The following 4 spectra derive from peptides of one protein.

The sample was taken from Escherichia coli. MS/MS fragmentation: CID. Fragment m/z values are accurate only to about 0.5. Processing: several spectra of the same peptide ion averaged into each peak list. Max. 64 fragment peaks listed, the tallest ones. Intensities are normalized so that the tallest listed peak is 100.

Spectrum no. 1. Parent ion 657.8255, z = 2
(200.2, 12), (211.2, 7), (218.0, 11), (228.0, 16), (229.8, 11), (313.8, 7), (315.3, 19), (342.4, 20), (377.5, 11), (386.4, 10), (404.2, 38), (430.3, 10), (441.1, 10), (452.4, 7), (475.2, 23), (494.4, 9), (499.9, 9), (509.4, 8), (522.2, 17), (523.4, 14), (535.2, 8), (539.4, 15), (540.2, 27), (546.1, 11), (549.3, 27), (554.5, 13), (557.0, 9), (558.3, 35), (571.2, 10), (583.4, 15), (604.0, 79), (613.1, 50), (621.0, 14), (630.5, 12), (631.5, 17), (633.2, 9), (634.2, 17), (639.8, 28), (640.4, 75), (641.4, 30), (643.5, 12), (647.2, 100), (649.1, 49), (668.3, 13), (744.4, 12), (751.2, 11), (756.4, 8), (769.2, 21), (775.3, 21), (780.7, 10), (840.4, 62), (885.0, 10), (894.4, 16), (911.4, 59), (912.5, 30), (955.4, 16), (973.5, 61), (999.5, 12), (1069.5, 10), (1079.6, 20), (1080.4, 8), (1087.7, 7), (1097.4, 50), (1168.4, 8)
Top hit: NINPTQTAAWQA
Match confidence: 0.99
Assignments: b2-NH3 211.2 | y2 218.0 | b2 228.0 | y3 404.2 | y4 475.2 | b5-H2O 522.2 | b5 540.2 | y5 546.1 | y6 647.2 | precursor-H2O++ 649.1 | b6 668.3 | b7-H2O 751.2 | b7 769.2 | y7 775.3 | b8 840.4 | b9-NH3 894.4 | b9 911.4 | b9 13C 912.5 | y9-H2O 955.4 | y9 973.5 | y10-H2O or a10 1069.5 | b10-H2O 1079.6 | y10 1087.7 | b10 1097.4

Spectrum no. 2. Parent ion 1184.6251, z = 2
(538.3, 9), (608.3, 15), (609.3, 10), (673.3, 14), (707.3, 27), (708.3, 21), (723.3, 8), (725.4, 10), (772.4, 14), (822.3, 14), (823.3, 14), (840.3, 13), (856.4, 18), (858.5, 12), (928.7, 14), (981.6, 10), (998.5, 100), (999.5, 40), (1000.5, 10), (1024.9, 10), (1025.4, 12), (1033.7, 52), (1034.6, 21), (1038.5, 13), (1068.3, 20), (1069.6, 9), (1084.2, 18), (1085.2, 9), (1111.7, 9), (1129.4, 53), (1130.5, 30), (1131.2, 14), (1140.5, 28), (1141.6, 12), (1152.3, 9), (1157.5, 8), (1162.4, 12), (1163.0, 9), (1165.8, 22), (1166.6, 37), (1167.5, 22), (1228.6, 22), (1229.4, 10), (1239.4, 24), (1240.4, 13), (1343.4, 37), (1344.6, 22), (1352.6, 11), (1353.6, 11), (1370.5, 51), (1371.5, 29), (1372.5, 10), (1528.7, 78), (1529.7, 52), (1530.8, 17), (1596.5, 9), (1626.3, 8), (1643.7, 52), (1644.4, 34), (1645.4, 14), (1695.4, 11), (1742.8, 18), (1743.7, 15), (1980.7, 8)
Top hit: SNTPILVDGKDVMPEVNAVLEK
Match confidence: 0.99
Assignments: b6-H2O 608.3 | y6 673.3 | b7-H2O 707.3 | b7 725.4 | y7 772.4 | b8-H2O or y15++ 822.3 | b8-NH3 823.3 | b8 840.3 | y17++ 928.7 | y9 998.5 | y9 13C 999.5 | b10 1025.4 | y19++ 1033.7 | y20++ 1084.2 | y10 1129.4 | y10 13C 1130.5 | b11 1140.5 | b11 13C 1141.6 | y11 1228.6 | y11 13C 1229.4 | b12 1239.4 | b12 13C 1240.4 | y12 1343.4 | y12 13C 1344.6 | b13-H2O 1352.6 | b13-NH3 1353.6 | b13 1370.5 | b13 13C 1371.5 | y14 1528.7 | y14 13C 1529.7 | b15 1596.5 | y15 1643.7 | y16 1742.8 | y16 13C 1743.7

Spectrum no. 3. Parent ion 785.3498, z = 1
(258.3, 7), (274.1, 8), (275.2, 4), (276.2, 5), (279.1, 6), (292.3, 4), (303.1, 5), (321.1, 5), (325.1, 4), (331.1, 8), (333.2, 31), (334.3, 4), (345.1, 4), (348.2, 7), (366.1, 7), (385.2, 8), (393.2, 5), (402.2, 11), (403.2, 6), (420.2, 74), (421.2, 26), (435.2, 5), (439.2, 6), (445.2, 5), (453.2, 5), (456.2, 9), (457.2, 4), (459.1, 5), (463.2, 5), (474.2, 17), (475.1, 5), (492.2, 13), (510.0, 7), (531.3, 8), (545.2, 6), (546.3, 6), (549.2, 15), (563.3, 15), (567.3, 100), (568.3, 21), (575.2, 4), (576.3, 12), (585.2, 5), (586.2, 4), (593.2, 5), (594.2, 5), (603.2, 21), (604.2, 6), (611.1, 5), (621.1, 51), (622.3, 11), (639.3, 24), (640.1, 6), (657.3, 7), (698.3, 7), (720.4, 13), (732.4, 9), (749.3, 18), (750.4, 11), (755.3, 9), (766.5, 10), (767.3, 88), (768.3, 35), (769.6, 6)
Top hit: SMFSGEK
Match confidence: 0.99
Assignments: y3 333.2 | y4-H2O 402.2 | y4 420.2 | y4 13C 421.2 | b5-H2O 492.2 | y5-H2O 549.2 | y5 567.3 | y5 13C 568.3 | b6-H2O 621.1 | b6 639.3 | precursor-H2O 767.3

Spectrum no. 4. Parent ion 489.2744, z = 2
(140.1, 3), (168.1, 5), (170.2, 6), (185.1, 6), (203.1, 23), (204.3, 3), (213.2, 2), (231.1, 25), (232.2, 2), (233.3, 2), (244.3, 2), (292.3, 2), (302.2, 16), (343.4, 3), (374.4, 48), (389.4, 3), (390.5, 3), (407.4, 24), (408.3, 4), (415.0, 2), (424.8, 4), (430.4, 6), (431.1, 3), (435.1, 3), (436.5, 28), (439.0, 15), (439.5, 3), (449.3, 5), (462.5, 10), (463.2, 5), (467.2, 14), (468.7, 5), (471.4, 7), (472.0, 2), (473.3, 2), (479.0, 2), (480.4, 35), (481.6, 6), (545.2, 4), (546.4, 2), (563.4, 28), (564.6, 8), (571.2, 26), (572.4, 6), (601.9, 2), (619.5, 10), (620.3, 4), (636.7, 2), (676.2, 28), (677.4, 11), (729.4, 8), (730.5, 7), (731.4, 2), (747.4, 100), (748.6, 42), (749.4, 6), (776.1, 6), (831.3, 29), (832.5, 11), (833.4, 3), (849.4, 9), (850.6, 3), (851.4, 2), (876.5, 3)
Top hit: TEALRPYK
Match confidence: 0.99
Assignments: a2 203.1 | b2-H2O 213.2 | b2 231.1 | b3 302.2 | y6++ 374.4 | y3 407.4 | y3 13C 408.3 | y7++ 439.0 | precursor-H2O++ 480.4 | y4 563.4 | y4 13C 564.6 | b5 571.2 | y5 676.2 | y6-H2O 729.4 | y6 747.4 | y6 13C 748.6 | b7 831.3 | y7 876.5

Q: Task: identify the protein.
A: Glucose-6-phosphate isomerase (pgi, P0A6T1).

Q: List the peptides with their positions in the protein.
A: NINPTQTAAWQA (3-14), SMFSGEK (81-87), SNTPILVDGKDVMPEVNAVLEK (105-126), TEALRPYK (166-173).

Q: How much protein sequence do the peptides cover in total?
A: In residues: 49 of 549, or 9%.